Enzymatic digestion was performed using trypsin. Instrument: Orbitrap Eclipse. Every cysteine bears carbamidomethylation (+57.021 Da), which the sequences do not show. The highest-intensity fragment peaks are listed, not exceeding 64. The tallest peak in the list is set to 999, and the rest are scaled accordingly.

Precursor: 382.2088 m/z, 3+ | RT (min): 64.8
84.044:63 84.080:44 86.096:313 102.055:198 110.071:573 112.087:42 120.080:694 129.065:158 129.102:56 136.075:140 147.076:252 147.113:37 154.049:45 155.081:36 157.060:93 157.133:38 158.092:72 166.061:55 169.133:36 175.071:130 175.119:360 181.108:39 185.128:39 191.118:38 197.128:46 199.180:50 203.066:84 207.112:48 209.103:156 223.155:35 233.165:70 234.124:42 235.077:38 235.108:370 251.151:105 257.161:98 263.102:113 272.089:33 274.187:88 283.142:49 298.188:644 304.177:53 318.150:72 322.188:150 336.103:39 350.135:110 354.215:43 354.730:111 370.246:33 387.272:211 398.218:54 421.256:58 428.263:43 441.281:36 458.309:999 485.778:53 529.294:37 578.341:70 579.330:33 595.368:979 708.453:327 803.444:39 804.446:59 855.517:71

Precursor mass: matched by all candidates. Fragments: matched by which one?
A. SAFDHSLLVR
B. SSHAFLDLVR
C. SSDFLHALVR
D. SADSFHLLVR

Candidate C.

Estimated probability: 99%
Peaks accounted for: 86.096 [imm(L/I)]; 110.071 [imm(H)]; 112.087 [imm(R-NH3)]; 120.080 [imm(F)]; 147.076 [a(2)]; 157.060 [b(2)-H2O]; 157.133 [internal AL-CO]; 158.092 [y(1)-NH3]; 175.071 [b(2)]; 175.119 [y(1)]; 181.108 [internal HA-CO]; 185.128 [internal AL]; 203.066 [internal SD]; 209.103 [internal HA]; 223.155 [internal LH-CO]; 235.108 [internal DF-CO]; 251.151 [internal LH]; 257.161 [y(2)-NH3]; 263.102 [internal DF]; 272.089 [b(3)-H2O]; 274.187 [y(2)]; 298.188 [y(5)++]; 322.188 [internal LHA]; 350.135 [internal SDF]; 354.730 [y(6)++]; 370.246 [y(3)-NH3]; 387.272 [y(3)]; 398.218 [internal FLH]; 421.256 [internal HALV]; 428.263 [y(7)++]; 441.281 [y(4)-NH3]; 458.309 [y(4)]; 485.778 [y(8)++]; 529.294 [y(9)++]; 578.341 [y(5)-NH3]; 595.368 [y(5)]; 708.453 [y(6)]; 855.517 [y(7)]